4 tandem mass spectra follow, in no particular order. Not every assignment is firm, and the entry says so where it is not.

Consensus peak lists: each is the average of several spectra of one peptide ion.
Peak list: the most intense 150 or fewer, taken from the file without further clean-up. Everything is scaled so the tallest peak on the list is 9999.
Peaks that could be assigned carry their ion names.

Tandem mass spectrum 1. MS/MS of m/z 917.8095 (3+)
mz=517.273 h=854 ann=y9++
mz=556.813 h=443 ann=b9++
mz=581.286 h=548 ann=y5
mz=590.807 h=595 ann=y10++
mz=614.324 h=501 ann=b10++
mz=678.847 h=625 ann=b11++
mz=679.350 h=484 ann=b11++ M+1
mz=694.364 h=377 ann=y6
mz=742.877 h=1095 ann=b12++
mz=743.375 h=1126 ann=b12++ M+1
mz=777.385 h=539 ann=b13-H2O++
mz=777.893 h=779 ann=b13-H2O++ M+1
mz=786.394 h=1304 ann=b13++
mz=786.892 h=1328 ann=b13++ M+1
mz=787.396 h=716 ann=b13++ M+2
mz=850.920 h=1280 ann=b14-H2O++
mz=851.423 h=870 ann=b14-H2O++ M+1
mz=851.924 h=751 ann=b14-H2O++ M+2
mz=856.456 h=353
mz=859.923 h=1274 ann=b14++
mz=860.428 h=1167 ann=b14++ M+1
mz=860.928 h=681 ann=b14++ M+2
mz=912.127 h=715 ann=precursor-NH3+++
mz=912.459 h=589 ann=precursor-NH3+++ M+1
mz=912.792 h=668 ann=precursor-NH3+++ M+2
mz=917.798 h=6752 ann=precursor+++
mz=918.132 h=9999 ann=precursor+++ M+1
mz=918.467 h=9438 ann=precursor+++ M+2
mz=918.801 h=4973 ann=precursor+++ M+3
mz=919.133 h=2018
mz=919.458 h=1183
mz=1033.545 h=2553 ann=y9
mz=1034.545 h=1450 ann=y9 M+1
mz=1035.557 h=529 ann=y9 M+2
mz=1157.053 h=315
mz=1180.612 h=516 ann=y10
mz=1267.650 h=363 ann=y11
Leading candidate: LNVLHWHIVDEQSFPLEISSYPK (90%)
Order not shown by the fragments: L1-V9, P15-E17, S19-K23

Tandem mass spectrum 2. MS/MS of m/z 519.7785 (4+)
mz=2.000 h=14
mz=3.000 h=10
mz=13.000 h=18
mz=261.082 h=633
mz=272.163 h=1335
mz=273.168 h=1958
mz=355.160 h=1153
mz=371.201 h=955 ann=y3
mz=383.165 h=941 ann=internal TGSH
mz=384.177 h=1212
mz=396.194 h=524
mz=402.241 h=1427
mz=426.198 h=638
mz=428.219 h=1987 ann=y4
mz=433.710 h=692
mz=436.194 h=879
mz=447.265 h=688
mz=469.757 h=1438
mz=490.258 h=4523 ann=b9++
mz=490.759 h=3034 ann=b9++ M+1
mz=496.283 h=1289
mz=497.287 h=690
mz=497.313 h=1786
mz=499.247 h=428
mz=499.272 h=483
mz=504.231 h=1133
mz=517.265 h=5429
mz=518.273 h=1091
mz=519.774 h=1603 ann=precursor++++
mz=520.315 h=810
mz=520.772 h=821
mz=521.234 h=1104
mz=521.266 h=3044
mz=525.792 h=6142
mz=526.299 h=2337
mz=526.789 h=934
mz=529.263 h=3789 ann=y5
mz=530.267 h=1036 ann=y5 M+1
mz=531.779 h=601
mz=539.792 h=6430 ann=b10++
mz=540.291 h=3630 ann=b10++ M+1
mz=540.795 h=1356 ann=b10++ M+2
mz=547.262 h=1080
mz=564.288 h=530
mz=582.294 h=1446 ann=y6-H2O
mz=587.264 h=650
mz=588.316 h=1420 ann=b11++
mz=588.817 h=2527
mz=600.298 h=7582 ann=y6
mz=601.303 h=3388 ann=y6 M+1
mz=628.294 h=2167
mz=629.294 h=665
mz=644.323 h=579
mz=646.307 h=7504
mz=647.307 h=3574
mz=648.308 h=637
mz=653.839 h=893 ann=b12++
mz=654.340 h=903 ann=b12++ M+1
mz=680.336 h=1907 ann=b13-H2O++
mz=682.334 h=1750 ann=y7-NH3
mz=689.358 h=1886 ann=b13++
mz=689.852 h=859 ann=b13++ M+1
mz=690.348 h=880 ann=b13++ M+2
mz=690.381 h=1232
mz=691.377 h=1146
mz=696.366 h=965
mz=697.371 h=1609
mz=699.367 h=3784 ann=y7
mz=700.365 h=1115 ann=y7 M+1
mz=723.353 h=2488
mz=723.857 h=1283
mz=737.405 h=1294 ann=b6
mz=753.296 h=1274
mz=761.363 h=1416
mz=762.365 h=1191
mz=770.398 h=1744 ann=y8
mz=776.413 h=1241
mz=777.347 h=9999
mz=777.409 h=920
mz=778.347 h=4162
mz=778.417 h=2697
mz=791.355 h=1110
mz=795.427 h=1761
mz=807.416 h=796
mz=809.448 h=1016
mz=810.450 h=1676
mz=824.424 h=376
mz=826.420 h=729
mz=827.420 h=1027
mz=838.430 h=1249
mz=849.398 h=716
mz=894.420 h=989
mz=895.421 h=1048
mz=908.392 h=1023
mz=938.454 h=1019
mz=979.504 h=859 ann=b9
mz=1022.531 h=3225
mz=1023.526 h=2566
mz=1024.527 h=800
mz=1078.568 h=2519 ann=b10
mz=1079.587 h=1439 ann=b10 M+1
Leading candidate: LVHHLHANGVPMAVATGSHK (99%)
Order not shown by the fragments: L1-H6, A7-G9, S18-K20

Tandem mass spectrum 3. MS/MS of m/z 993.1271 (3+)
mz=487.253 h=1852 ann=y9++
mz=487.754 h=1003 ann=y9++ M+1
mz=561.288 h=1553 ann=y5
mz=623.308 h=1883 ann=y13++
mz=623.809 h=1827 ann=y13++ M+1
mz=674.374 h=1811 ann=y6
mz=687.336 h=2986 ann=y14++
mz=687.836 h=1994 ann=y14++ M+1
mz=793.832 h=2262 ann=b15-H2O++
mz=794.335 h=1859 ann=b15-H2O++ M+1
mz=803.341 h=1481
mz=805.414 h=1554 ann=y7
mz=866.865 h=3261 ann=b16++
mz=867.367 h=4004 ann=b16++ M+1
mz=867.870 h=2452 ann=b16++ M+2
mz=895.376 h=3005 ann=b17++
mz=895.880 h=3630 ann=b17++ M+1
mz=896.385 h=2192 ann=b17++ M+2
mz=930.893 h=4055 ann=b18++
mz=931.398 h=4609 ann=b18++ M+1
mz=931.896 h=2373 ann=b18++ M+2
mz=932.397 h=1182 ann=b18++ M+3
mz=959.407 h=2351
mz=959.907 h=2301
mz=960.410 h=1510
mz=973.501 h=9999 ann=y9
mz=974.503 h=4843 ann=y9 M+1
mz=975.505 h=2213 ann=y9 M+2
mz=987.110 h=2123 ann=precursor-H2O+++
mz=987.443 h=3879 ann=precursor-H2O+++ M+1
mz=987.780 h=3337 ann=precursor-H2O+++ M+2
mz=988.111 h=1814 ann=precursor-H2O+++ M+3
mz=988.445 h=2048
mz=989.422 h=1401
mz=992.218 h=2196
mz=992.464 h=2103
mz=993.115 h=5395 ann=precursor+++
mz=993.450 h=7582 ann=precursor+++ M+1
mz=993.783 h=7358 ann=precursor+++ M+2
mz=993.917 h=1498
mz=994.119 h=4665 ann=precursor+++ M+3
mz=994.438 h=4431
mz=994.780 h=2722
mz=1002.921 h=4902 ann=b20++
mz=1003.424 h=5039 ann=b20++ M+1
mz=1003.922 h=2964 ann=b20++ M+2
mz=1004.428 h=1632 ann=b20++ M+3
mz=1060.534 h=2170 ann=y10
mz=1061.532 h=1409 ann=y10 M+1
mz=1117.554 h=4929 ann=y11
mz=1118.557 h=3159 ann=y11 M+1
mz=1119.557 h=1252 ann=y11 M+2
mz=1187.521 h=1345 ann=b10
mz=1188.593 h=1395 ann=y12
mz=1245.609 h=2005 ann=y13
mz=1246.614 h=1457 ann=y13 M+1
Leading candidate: M(+15.99)VALFDHEEVGSDSAQGAGSPAMLDALSR (90%)
Order not shown by the fragments: M1-V10, G11-A15, P21-A22, D25-R29

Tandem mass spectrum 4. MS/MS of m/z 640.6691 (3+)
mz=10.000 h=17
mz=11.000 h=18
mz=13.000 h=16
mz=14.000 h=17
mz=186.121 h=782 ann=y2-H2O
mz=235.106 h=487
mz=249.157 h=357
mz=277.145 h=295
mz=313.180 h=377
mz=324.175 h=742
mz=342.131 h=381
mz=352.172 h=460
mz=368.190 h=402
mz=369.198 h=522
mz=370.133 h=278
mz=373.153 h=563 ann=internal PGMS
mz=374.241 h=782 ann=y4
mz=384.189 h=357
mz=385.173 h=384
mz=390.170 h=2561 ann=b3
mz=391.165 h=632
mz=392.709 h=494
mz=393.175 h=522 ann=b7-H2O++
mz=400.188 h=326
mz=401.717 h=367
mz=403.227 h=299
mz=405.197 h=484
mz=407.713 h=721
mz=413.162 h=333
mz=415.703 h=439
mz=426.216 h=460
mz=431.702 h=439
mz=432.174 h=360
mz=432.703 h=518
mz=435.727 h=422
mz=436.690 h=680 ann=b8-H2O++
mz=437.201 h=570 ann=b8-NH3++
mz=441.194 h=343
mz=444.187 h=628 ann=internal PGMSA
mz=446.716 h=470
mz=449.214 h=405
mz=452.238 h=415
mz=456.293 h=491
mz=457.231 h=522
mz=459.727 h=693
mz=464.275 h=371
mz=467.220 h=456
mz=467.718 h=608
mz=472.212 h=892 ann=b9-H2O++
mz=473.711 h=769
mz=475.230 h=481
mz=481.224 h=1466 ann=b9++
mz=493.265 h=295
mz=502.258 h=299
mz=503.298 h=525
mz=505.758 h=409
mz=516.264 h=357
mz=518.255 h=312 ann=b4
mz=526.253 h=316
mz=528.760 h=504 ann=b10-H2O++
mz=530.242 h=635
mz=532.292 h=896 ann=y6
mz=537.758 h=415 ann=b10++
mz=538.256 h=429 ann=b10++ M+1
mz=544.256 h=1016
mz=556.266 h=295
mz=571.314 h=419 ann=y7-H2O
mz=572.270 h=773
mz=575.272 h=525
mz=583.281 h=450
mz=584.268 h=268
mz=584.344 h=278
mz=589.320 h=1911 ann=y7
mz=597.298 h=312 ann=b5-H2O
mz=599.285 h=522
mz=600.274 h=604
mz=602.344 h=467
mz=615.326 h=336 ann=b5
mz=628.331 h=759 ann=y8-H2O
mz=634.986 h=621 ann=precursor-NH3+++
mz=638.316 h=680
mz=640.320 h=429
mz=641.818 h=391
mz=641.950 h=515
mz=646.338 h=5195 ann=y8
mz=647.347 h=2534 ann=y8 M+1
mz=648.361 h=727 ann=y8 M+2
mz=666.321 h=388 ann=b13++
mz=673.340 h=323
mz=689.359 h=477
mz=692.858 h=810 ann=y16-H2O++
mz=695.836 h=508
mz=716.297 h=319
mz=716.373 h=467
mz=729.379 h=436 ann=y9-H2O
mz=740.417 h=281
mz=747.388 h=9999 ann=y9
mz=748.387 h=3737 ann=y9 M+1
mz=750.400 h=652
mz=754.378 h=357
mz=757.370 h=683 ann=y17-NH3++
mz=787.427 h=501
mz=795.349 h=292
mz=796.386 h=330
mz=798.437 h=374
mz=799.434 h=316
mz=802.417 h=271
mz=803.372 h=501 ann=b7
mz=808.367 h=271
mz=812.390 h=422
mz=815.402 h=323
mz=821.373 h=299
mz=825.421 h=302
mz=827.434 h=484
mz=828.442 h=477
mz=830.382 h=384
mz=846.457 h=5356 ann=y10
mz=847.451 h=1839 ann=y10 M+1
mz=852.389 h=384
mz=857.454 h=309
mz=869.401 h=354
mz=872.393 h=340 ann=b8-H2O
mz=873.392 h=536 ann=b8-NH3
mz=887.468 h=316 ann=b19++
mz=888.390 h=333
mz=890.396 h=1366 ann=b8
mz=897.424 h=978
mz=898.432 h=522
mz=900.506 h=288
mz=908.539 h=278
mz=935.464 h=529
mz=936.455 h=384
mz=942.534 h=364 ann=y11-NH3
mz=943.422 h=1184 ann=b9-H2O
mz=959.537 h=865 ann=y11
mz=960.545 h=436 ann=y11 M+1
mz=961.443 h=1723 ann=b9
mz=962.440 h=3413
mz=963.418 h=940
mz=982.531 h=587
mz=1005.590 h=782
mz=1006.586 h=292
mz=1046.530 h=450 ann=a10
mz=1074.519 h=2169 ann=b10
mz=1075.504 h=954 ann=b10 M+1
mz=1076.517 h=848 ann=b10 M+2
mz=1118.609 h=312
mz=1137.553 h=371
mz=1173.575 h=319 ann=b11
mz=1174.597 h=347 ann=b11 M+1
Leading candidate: M(+15.99)ELKPGMSALVTGGASGIGK (60%) or MELKPGM(+15.99)SALVTGGASGIGK (35%)
The site of the modification is ambiguous.

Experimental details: This one is from Zea mays. Fragmentation method: CID.